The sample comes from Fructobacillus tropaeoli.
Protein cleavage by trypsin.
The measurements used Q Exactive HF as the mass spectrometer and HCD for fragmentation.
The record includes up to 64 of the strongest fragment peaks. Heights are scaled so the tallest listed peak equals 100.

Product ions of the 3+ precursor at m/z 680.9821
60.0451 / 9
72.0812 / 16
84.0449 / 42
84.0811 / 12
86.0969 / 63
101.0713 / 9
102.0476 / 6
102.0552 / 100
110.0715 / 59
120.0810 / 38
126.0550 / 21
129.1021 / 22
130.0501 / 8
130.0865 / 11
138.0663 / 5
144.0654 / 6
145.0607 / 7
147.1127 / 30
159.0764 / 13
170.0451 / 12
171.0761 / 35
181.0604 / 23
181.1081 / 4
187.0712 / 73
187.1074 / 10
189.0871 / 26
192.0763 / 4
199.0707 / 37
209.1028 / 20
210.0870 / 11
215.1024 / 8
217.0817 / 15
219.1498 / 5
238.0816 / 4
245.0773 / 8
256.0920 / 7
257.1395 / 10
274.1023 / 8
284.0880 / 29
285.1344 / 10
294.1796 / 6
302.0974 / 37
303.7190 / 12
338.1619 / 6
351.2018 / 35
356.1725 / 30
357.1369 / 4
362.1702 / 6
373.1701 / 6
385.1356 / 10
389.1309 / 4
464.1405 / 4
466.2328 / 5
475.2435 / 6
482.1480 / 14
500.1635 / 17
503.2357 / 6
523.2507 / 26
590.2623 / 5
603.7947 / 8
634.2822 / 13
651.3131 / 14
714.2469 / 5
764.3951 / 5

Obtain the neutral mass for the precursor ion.
Neutral mass: 2039.924 Da; formula: (m/z − 1.00728) × 3.

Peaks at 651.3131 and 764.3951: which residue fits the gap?
Observed 113.0820, residue mass 113.0841, matched to leucine or isoleucine (L/I).

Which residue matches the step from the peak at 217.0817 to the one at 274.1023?
The separation is 57.0206, consistent with glycine (G) at residue mass 57.0215.

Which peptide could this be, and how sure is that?
ESGEDVFAHFSAIQGDGFK [secure]

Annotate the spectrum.
imm S = 60.0451; imm V = 72.0812; imm E-H2O = 84.0449; imm K-NH3 = 84.0811; imm L/I = 86.0969; imm Q = 101.0713; a1 = 102.0552; imm H = 110.0715; imm F = 120.0810; y1-H2O = 129.1021; y1-NH3 = 130.0865; SG internal = 145.0607; y1 = 147.1127; SA internal = 159.0764; AH-CO internal = 181.1081; GE internal = 187.0712; DV-CO internal = 187.1074; a2 = 189.0871; b2-H2O = 199.0707; AH internal = 209.1028; DV internal = 215.1024; b2 = 217.0817; ED internal = 245.0773; b3-H2O = 256.0920; HF-CO internal = 257.1395; b3 = 274.1023; GED-H2O internal = 284.0880; HF internal = 285.1344; y2 = 294.1796; GED internal = 302.0974; y3 = 351.2018; FAH internal = 356.1725; DVF internal = 362.1702; b4-H2O = 385.1356; SGED internal = 389.1309; y4 = 466.2328; b5-H2O = 500.1635; y5 = 523.2507; y11^2 = 603.7947; y6-NH3 = 634.2822; y6 = 651.3131; y7 = 764.3951

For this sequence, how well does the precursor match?
From the calculated m/z, 680.9814, an error of +1.0 ppm follows.